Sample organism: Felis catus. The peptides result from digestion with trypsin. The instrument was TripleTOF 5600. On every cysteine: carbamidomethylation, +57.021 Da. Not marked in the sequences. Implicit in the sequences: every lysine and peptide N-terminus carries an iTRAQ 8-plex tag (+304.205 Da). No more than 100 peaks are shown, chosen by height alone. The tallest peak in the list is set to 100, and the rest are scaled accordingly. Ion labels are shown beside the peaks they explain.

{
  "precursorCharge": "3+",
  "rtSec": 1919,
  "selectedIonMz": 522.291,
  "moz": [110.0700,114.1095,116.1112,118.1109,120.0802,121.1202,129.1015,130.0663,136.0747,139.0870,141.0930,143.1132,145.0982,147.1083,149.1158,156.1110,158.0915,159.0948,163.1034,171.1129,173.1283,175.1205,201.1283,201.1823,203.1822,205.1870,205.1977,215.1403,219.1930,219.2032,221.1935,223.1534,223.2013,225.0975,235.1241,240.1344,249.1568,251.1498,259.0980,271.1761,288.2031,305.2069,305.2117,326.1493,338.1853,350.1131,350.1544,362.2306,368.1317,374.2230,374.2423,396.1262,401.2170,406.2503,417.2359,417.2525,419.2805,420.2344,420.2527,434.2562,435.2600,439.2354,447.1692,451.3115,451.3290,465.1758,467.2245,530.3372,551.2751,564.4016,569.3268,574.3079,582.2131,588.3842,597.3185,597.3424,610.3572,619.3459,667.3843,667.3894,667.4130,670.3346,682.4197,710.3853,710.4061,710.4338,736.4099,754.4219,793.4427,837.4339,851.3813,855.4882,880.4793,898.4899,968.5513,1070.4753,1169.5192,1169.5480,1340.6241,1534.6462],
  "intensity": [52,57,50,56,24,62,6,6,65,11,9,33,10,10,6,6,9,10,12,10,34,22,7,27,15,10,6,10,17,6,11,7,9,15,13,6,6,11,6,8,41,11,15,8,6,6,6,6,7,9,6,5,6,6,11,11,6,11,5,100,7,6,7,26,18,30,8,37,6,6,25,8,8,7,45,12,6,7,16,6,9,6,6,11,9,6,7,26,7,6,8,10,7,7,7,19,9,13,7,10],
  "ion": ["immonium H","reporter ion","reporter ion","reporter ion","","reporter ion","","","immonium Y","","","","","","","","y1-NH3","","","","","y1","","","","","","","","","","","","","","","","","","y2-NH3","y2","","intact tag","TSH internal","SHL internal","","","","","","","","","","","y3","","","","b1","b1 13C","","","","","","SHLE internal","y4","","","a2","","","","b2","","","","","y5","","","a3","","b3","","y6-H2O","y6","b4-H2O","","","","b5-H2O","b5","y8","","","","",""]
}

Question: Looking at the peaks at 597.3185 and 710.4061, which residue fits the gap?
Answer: The residue mass of leucine or isoleucine (L/I) is 113.0841, which matches the gap of 113.0876.

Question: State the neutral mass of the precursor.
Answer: 1563.851 Da. Working: subtract the proton mass 1.00728 from the m/z, then multiply by 3.

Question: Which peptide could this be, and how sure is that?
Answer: EYLTSHLEIR (confident, 99%)

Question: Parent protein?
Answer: Nck-associated protein 1 (NCKAP1, A0ABI7Z1X5), residues 712 to 721.

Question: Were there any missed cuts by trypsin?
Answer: Zero missed sites.

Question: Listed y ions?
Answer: y1, y2, y3, y4, y5, y6 and y8.

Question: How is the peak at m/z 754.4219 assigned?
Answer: At m/z 754.4219 the ion is y6, which denotes the last 6 residues (SHLEIR), charge 1+.